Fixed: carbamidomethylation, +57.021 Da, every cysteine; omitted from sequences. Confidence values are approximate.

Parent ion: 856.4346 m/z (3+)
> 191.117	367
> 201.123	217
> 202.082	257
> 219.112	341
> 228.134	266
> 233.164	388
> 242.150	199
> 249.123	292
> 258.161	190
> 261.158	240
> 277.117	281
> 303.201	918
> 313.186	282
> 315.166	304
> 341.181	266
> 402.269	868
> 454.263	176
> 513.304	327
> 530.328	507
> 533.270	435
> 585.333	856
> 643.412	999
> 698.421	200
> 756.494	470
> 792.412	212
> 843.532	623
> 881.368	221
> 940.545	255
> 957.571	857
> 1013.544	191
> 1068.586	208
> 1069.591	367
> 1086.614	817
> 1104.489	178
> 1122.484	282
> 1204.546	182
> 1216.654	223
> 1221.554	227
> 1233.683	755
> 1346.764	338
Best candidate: AFSNLCTSPSGVLFENSLLQVGVK
Conf.: 90%
Modified residues: only the fixed ones
Theoretical neutral mass: 2566.3101 Da
Matched intensity: 83%
From protein: AP-2 complex subunit alpha (AP1alpha, B7FY75)
Precursor neutral mass: 2566.282 Da
Peak labels:
a2	191.12
SL internal	201.12
SN internal	202.08
b2	219.11
NL internal	228.13
LF-CO internal	233.16
LQ internal	242.15
FE-CO internal	249.12
LF internal	261.16
FE internal	277.12
y3	303.20
SNL internal	315.17
PSGV internal	341.18
y4	402.27
PSGVL internal	454.26
y5-NH3	513.30
y5	530.33
b5	533.27
y6	643.41
y7	756.49
y8	843.53
y9-NH3	940.55
y9	957.57
y10-NH3	1069.59
y10	1086.61
b11	1122.48
y11-NH3	1216.65
b12	1221.55
y11	1233.68
y12	1346.76

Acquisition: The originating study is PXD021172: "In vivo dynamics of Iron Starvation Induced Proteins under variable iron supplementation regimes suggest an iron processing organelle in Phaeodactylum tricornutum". Organism(s): Phaeodactylum tricornutum. Recorded for this sample: material: cells. The proteins had been digested by trypsin. Acquisition instrument: Q Exactive Plus.